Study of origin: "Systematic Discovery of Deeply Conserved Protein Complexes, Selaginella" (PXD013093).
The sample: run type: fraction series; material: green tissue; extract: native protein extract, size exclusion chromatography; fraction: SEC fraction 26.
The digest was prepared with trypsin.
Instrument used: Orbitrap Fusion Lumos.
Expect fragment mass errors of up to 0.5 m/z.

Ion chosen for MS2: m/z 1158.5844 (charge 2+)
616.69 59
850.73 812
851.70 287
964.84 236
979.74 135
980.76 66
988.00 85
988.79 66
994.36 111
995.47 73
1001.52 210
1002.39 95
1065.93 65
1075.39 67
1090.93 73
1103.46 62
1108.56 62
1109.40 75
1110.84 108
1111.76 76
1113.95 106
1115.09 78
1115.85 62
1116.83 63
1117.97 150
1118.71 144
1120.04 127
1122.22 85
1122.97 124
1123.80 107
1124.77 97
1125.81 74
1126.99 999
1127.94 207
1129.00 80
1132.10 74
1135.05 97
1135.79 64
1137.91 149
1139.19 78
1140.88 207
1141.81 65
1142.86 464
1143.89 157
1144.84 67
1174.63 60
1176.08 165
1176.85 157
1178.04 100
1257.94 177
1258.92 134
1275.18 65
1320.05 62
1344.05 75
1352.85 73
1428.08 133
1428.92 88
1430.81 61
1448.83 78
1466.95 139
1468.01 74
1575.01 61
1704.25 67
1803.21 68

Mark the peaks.
y5+ = 616.69, y7+ = 850.73, y7+ isotope = 851.70, y16-H2O++ = 964.84, y8+ = 979.74, y8+ isotope = 980.76, y18++ = 1065.93, y19++ = 1109.40, y9+ = 1142.86, y9+ isotope = 1143.89, y10+ = 1257.94, y10+ isotope = 1258.92, y11-H2O+ = 1352.85, y12+ = 1428.08, y12+ isotope = 1428.92, b13-H2O+ = 1448.83, b13+ = 1466.95, b13+ isotope = 1468.01, y13+ = 1575.01

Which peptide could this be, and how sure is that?
VSIALEEM[Oxidation]GLDYEPHTINIR
Certainty: near certain
Other possibilities: none close

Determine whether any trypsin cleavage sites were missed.
Missed cleavages: none.